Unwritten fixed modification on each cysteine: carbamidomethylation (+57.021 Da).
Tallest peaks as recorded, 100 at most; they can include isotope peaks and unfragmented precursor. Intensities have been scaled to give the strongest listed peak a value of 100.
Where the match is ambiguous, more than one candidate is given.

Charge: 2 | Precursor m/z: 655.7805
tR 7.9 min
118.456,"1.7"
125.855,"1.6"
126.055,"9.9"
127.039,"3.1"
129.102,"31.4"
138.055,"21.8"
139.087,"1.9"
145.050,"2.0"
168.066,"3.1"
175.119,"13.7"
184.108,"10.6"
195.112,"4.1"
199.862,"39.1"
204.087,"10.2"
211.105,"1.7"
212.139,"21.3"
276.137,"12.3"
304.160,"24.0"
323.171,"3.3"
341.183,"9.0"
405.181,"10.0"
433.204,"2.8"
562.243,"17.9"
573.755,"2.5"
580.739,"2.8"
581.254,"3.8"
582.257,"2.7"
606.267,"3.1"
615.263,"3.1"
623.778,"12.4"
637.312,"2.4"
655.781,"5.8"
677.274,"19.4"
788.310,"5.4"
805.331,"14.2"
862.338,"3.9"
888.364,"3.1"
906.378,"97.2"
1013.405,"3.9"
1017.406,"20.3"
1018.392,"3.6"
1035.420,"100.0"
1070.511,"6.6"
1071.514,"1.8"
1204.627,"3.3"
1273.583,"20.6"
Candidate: M[+15.9949]KETQDEEER - high
Modified residues: oxidation on M1 | Formula: C50H83N15O24S | Theoretical neutral mass: 1309.5456 Da | Mass error: +0.6 ppm | Backbone bonds with an ion: 8 of 9 | Protein: Calreticulin (409165, A0A7M7GLV6) | Measured neutral mass: 1309.546 Da | Order not fixed by the main ion series: M1-K2
Matched peaks: 175.119 [y1], 304.160 [y2], 433.204 [y3], 562.243 [y4], 677.274 [y5], 805.331 [y6], 906.378 [y7], 1035.420 [y8], 276.137 [b2], 405.181 [b3], 788.310 [y6-NH3], 888.364 [y7-H2O], 1017.406 [y8-H2O], 1018.392 [y8-NH3], 212.139 [b2-CH4SO], 341.183 [b3-CH4SO], 623.778 [precursor-CH4SO^2+], 655.781 [precursor^2+]

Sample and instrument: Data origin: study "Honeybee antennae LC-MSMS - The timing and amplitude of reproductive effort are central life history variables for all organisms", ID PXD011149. Species of origin: Apis mellifera. Nurse bee antennae homogenized in liquid nitrogen, urea/thiourea/CHAPS lysis, trypsin digestion, high pH reversed-phase fractionation into 7 fractions; nano-LC-MS/MS on Q Exactive HF with EASY-nLC 1200; label-free quantification in PEAKS. The protein sample was treated with trypsin for digestion.